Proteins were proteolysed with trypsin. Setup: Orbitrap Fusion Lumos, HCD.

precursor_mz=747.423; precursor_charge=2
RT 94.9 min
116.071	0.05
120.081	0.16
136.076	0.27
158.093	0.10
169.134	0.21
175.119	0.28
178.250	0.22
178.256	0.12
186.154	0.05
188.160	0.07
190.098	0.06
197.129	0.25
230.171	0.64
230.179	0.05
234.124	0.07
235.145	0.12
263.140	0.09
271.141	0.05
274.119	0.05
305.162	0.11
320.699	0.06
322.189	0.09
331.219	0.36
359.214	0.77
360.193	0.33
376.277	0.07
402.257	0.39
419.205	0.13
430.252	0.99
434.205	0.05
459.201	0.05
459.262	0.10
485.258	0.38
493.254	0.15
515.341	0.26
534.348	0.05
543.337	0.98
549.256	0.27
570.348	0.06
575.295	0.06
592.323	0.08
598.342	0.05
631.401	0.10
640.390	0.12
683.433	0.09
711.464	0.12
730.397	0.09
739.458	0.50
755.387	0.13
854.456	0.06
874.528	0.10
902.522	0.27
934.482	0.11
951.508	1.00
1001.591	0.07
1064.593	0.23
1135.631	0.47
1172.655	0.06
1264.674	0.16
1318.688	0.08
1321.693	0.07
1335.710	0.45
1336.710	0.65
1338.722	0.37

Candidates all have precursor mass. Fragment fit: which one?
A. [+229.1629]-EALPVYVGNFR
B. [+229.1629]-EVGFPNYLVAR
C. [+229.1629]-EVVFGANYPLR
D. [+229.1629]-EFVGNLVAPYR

A, [+229.1629]-EALPVYVGNFR. Matched b and y fragment ions: 17 for A, 3 for B, 3 for C and 3 for D.

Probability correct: 0.99
Peak identities:
F immonium: 120.08
Y immonium: 136.08
y1-NH3: 158.09
int PV-CO: 169.13
y1: 175.12
int PV: 197.13
cleaved tag: 230.17
int VY-CO: 235.15
int VY: 263.14
int VGN: 271.14
y2-NH3: 305.16
y2: 322.19
a1: 331.22
b1: 359.21
int PVY: 360.19
a2: 402.26
y3-NH3: 419.21
b2: 430.25
int YVGN: 434.21
int PVYV: 459.26
y4: 493.25
a3: 515.34
b3: 543.34
y5-NH3: 575.30
y5: 592.32
b4: 640.39
a5: 711.46
b5: 739.46
y6: 755.39
y7: 854.46
a6: 874.53
b6: 902.52
y8-NH3: 934.48
y8: 951.51
b7: 1001.59
y9: 1064.59
y10: 1135.63
b9: 1172.66